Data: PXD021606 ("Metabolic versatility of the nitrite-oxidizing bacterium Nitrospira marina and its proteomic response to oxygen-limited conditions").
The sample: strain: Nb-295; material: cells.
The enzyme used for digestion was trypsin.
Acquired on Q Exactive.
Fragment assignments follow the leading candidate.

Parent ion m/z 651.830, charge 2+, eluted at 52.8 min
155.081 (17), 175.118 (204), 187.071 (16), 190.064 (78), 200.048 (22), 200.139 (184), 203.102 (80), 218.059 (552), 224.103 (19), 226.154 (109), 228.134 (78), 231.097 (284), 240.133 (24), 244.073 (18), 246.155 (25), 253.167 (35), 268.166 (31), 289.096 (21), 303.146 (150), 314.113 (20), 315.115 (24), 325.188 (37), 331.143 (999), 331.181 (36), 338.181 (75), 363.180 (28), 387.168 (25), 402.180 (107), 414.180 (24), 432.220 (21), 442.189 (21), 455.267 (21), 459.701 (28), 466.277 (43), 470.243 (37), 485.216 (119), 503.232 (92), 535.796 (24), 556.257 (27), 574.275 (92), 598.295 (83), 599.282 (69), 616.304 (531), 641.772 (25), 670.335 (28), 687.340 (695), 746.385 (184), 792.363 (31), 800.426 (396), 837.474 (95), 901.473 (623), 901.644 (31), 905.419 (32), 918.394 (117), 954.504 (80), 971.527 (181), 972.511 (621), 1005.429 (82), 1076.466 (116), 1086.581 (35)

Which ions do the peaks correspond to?
b3 331.143, y9 901.473, y10 972.511, b2 218.059, y6 616.304, y8 800.426, int. ET 231.097, y1 175.118, a3 303.146, b5-H2O 485.216, b4 402.180, b5 503.232, y6-H2O 598.295, y10-H2O 954.504, int. ET-CO 203.102, a2 190.064, y6-NH3 599.282, int. LPG 268.166, b6-H2O 556.257, b2-H2O 200.048, int. PG 155.081, int. GE 187.071

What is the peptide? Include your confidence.
GC[+57.0215]LATALPGETGR [near certain, 99%]